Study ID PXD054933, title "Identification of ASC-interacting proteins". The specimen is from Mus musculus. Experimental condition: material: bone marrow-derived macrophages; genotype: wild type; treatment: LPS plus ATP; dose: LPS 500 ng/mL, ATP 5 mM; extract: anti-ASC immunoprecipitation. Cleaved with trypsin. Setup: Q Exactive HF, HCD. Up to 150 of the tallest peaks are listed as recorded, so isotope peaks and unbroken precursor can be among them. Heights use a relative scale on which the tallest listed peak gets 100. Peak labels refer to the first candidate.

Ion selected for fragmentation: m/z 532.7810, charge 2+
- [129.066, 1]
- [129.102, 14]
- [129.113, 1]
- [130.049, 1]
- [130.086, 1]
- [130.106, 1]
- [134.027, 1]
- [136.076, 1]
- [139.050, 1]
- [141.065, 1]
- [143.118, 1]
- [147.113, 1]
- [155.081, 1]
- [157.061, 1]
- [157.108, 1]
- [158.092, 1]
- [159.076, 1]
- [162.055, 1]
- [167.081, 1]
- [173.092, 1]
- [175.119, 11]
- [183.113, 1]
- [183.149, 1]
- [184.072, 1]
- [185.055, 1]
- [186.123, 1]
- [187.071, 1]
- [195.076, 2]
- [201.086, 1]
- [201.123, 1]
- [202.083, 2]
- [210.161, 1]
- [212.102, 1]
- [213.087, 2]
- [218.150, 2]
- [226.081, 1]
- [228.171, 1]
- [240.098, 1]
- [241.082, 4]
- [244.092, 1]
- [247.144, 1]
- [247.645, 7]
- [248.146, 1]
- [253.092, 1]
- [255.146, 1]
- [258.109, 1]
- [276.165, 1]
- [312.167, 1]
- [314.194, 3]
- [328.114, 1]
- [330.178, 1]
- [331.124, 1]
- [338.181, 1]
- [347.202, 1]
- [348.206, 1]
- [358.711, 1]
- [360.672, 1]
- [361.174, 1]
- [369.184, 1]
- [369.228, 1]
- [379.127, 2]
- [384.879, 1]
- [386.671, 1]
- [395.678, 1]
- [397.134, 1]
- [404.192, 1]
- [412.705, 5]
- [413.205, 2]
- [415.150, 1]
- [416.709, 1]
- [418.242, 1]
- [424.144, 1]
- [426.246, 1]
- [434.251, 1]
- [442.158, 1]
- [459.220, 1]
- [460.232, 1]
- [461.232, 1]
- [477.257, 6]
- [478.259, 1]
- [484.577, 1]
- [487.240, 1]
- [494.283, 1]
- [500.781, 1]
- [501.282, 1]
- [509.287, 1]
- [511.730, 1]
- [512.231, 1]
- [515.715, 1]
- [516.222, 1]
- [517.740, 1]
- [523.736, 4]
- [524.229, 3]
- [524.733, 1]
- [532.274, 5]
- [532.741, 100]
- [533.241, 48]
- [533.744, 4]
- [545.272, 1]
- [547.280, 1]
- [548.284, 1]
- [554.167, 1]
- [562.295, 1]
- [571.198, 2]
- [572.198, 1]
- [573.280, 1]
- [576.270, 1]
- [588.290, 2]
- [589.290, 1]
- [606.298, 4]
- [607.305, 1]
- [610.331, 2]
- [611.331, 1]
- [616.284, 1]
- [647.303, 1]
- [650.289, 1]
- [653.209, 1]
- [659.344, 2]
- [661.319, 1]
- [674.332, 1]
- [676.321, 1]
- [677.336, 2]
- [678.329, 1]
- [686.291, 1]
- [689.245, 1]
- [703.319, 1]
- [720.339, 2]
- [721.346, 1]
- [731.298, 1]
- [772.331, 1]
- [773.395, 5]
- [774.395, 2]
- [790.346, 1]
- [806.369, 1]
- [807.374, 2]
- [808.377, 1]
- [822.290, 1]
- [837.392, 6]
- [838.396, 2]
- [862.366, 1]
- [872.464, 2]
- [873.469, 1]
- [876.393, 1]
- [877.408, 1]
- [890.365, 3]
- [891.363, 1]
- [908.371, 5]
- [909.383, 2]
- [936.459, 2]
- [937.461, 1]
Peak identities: 175.119 = y1 +R; 369.228 = y3 +PP; 426.246 = y4 +G; 573.280 = y5 +M(ox); 674.332 = y6 +T; 837.392 = y7 +Y; 936.459 = y8 +V; 228.171 = b2 +KV; 157.108 = y1-H2O; 158.092 = y1-NH3; 255.146 = y2-NH3; 509.287 = y5-CH4SO; 610.331 = y6-CH4SO; 773.395 = y7-CH4SO; 872.464 = y8-CH4SO; 210.161 = b2-H2O; 678.329 = b6-H2O; 500.781 = precursor-CH4SO++; 129.113 = R immonium; 136.076 = Y immonium; 501.282 = precursor-CH4SO++ M+1; 611.331 = y6-CH4SO M+1; 774.395 = y7-CH4SO M+1; 838.396 = y7 M+1; 873.469 = y8-CH4SO M+1; 937.461 = y8 M+1
Candidate peptides:
- KVYTM(ox)GPPR | 0.99
Modifications: oxidation on M5 | Molecular formula: C47H77N13O13S | Intensity explained: 13% | Bonds covered: 7 of 8 | Measured neutral mass: 1063.547 Da